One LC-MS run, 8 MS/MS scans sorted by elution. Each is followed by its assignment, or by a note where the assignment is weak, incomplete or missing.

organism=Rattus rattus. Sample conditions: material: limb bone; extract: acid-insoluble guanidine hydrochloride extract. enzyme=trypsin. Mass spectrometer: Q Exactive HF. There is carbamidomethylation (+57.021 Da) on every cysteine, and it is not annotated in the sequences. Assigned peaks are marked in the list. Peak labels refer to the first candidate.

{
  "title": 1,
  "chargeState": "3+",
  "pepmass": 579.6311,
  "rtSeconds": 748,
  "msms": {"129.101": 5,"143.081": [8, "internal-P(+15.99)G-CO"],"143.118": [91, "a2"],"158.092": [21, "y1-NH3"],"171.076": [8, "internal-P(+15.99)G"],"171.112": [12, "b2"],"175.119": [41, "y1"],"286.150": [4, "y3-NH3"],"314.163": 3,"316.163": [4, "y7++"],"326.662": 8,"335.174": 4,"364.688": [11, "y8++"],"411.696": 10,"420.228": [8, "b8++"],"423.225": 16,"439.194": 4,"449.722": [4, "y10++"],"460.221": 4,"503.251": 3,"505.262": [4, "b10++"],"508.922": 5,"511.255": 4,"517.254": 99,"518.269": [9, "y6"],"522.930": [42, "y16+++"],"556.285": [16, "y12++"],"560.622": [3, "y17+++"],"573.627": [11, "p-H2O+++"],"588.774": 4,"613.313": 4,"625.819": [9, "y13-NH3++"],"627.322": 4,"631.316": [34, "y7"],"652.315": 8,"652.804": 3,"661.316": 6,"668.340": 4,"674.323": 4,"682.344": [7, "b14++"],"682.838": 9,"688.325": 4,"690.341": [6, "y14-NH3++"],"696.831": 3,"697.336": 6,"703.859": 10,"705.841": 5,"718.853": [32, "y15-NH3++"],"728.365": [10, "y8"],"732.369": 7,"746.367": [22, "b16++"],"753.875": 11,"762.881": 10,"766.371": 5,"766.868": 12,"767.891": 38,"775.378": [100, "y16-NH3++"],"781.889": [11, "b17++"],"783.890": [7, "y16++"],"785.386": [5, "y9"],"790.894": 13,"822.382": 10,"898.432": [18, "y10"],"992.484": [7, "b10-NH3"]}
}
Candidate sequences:
1) GLP(+15.99)GERGRP(+15.99)GPP(+15.99)GSAGAR | 70%
Observed mass: 1735.871 Da

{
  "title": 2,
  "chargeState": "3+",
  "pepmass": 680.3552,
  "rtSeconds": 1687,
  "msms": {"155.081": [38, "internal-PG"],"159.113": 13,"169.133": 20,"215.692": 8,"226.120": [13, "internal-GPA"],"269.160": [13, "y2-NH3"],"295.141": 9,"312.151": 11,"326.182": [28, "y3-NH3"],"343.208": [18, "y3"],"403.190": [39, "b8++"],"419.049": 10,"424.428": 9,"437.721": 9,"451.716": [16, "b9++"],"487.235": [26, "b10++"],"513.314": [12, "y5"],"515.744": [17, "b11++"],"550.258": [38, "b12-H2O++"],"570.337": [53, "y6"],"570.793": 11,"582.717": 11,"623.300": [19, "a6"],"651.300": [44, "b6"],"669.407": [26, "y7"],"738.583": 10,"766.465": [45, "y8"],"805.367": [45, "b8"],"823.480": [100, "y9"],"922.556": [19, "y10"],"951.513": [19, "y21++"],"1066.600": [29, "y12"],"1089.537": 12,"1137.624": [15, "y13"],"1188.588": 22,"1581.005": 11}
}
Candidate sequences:
1) HGNRGEPGPAGSVGPVGAVGPR(+14.02) | 85%
Monoisotopic mass: 2038.0457 Da | Share of listed intensity explained: 80% | Source protein: Collagen alpha-2(I) chain (Col1a2, P02466) | Observed mass: 2038.044 Da

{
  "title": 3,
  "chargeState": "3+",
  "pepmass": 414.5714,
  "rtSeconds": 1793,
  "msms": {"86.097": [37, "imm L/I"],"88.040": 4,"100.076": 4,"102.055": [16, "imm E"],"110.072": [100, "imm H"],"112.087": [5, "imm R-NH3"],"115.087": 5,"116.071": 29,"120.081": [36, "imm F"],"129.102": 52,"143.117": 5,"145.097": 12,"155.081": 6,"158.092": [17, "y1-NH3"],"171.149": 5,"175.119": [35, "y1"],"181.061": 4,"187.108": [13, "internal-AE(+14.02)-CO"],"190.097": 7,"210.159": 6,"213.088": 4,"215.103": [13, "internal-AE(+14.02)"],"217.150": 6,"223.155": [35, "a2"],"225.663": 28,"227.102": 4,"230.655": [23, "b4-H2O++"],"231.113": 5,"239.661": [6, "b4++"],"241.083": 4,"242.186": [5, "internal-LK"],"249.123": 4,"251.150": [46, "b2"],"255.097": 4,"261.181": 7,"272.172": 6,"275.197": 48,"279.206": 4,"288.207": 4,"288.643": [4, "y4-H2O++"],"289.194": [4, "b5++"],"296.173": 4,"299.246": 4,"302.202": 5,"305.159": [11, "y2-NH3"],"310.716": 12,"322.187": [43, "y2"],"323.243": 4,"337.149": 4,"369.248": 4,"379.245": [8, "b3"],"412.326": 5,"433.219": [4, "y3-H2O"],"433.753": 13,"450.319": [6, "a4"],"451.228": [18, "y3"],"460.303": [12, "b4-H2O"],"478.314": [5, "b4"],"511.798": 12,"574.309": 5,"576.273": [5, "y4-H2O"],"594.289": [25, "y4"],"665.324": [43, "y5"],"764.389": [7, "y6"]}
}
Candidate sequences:
1) HLKVVAE(+14.02)EFR | 90%
Monoisotopic mass: 1240.6928 Da | Share of listed intensity explained: 63% | Source protein: Apolipoprotein A-I (Apoa1, P04639) | Observed mass: 1240.692 Da

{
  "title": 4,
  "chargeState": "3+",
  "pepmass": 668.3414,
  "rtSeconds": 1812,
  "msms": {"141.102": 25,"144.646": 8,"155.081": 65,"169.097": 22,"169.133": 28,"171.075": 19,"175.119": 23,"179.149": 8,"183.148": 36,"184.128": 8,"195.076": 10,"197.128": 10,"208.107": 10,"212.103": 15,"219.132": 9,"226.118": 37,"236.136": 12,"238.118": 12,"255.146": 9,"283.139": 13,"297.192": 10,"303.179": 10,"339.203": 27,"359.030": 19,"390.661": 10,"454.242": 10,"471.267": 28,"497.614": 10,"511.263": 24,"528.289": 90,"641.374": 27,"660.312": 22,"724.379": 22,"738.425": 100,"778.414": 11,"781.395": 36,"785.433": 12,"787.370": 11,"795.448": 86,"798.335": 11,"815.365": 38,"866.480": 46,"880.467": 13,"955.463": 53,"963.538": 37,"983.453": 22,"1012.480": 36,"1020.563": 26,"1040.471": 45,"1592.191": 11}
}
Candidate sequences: no confident match
Observed mass: 2002.002 Da

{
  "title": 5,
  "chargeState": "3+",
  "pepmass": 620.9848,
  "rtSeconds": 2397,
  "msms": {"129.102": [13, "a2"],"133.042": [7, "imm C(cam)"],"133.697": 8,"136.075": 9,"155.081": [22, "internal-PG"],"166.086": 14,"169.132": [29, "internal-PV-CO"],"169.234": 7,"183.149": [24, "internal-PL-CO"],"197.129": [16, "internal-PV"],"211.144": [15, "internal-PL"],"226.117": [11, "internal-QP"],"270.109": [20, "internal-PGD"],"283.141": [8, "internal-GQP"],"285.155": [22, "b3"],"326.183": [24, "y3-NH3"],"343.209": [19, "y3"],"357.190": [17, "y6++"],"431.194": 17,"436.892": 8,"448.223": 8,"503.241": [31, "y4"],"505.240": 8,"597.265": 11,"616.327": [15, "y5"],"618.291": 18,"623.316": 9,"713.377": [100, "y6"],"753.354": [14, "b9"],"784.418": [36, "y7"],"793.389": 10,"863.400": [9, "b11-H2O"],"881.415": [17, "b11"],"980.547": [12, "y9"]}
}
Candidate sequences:
1) VGQPGDAGAAGPVAPLCPGR(+14.02) | 40%
Observed mass: 1859.933 Da

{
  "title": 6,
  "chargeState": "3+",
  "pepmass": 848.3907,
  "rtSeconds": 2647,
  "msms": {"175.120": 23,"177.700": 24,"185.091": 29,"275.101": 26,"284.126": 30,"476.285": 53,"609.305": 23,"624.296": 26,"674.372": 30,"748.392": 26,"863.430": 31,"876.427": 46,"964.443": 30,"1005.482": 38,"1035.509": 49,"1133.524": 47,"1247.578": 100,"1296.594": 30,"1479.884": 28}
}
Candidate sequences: unassigned
Observed mass: 2542.150 Da

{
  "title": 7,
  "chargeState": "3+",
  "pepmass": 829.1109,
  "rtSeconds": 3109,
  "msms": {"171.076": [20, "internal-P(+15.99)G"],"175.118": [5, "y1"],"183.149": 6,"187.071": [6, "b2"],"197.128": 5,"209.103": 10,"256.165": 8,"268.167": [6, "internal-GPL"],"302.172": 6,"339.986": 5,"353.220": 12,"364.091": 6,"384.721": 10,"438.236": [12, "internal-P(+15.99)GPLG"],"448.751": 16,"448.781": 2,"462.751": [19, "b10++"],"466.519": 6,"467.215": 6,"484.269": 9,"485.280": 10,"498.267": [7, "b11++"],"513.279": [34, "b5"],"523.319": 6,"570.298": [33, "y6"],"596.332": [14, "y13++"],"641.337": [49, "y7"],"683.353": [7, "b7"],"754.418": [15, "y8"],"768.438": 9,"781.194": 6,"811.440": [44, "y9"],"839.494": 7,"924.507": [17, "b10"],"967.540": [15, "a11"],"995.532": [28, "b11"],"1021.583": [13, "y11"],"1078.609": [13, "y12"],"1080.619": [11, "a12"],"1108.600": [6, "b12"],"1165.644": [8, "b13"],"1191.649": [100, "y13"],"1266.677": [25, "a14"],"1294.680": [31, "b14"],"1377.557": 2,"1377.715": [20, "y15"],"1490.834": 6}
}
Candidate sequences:
1) GERGLP(+15.99)GIAGALGEP(+15.99)GPLGIAGPP(+15.99)GAR | 70%
Observed mass: 2484.311 Da

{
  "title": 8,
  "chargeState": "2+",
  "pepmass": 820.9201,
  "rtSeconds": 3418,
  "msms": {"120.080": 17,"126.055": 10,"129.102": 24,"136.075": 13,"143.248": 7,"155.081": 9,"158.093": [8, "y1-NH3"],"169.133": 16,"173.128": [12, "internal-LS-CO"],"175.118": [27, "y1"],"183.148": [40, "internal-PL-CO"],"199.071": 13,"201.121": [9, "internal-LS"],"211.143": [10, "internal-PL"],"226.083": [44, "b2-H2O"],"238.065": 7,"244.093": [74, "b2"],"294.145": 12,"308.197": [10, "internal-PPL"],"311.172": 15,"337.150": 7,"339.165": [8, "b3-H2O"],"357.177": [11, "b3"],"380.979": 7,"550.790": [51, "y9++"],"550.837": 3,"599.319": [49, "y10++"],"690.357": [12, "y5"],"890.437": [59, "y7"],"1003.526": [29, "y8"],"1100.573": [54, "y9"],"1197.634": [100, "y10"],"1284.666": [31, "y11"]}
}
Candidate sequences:
1) ENLSPPLGE(+14.02)CLLER | 80%
2) ENLSPPLGECLLE(+14.02)R | 5%
Source protein: Prothrombin (F2, P18292) | Observed mass: 1639.826 Da